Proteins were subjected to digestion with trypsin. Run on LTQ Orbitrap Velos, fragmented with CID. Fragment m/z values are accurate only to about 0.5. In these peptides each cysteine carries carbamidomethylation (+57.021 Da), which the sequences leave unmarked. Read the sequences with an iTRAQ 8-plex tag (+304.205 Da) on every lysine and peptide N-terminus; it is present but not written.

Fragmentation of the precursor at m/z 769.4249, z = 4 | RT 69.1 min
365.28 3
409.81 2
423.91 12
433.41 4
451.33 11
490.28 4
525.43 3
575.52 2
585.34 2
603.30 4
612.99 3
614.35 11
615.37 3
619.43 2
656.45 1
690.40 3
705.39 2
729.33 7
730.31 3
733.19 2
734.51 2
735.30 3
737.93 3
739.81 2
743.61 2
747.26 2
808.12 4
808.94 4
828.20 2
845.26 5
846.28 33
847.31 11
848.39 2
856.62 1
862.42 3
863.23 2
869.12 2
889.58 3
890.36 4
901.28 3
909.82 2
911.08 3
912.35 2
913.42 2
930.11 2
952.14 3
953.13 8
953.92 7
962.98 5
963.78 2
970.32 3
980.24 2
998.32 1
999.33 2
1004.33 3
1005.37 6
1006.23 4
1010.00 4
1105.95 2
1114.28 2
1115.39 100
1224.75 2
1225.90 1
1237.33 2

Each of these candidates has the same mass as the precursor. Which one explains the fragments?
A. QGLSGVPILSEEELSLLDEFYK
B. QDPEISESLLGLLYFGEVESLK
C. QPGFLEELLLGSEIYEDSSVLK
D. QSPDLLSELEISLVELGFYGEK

A, namely QGLSGVPILSEEELSLLDEFYK. b and y ions matched: 15 for A, 2 for B, 8 for C and 6 for D.

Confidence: confident
Annotated peaks:
y1 451.33
y2 614.35
y4 890.36
y14(2+) 1010.00
y16(2+) 1115.39
b2 490.28
b3 603.30
b4 690.40
b5 747.26
b6 846.28
b6(2+) 423.91
y2 isotope 615.37
b6 isotope 847.31